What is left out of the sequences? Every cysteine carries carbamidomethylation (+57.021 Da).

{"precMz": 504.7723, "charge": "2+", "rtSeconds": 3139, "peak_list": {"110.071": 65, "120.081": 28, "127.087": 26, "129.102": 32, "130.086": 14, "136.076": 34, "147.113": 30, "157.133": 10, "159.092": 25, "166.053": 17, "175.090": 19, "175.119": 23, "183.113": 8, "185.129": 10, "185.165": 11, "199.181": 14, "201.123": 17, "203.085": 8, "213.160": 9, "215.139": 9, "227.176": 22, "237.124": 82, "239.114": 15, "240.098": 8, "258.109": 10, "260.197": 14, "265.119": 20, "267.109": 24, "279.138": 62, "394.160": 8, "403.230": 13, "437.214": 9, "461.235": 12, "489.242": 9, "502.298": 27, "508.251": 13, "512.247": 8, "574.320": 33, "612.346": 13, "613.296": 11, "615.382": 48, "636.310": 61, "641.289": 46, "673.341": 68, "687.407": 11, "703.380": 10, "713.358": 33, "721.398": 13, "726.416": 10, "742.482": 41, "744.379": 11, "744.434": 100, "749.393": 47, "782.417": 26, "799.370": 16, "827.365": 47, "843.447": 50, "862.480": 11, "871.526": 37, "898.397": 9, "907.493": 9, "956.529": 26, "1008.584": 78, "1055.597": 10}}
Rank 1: TYELVVER
Reliability: 0.99
PTMs: none
Molecular formula: C45H73N11O15
Calculated monoisotopic mass: 1007.5288 Da
Matched intensity: 17%
Bond coverage: 6 of 7
Precursor neutral mass: 1007.530 Da
Peak annotations: 175.119: y1, 403.230: y3, 502.298: y4, 615.382: y5, 907.493: y7, 265.119: b2, 394.160: b3, 726.416: y6-18, 237.124: a2, 136.076: imm Y
Probable second peptide in the scan: HEQLQLIK, 2+, precursor 504.80. Ions: 147.113: y1, 260.197: y2, 267.109: b2, 508.251: b4, 636.310: b5, 742.482: y6, 749.393: b6, 862.480: b7, 871.526: y7

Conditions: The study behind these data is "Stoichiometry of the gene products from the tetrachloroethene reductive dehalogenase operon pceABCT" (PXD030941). Proteins were digested with trypsin. Measurements were performed with Orbitrap Exploris 480 as the instrument.